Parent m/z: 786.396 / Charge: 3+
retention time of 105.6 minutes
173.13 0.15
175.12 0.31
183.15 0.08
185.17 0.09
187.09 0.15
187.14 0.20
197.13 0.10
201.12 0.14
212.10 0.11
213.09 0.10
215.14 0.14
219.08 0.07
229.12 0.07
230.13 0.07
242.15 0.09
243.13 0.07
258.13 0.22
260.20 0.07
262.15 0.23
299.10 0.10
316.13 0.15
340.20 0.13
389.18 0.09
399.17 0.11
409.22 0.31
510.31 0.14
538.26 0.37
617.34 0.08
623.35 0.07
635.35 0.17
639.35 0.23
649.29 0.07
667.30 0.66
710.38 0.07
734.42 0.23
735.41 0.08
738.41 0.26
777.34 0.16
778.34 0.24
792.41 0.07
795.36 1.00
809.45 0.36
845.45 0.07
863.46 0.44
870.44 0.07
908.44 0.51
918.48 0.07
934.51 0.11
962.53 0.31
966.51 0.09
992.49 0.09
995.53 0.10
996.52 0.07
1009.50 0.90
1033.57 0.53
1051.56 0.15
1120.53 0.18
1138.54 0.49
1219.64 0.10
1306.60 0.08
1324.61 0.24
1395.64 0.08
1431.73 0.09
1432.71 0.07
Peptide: (-17.03)-QLPNKAVEVAWETLQEEFSR
Probability: 0.99
Alternatives: -
Modified residues: cyclisation to pyroglutamate on the N-terminus | Molecular formula: C106H161N27O34 | Calculated monoisotopic mass: 2356.1699 Da | Explained intensity: 78% | Taxon: Homo sapiens | Order not fixed by the main ion series: Q1-A6
Assignments: y6 at 795.36, y8 at 1009.50, y5 at 667.30, b10 at 1033.57, y7 at 908.44, y9 at 1138.54, b8 at 863.46, y4 at 538.26, y3 at 409.22, b9 at 962.53, y1 at 175.12, y10 at 1324.61, y6-NH3 at 778.34, y2 at 262.15, int. PNKAVE at 639.35, b7 at 734.42, int. AW at 258.13, int. TL-CO at 187.14, y9-H2O at 1120.53, b6 at 635.35, y6-H2O at 777.34, int. WE at 316.13, int. VE-CO at 201.12, int. TL at 215.14, int. PNK at 340.20, int. PN at 212.10, a2 at 197.13, b11 at 1219.64, int. LQ at 242.15, y6-H2O^2 at 389.18, b13-H2O at 1431.73, y11 at 1395.64, y10-H2O at 1306.60, b6-H2O at 617.34, b8-H2O at 845.45, b13-NH3 at 1432.71, int. VE at 229.12, int. AW-CO at 230.13, y5-H2O at 649.29

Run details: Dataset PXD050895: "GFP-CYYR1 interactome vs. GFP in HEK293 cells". Species: Homo sapiens. Sample conditions: strain: HEK293; material: cell lysate; extract: GFP-Trap affinity pull-down. Enzymatic digestion was performed using trypsin. Measured on Q Exactive HF-X (HCD).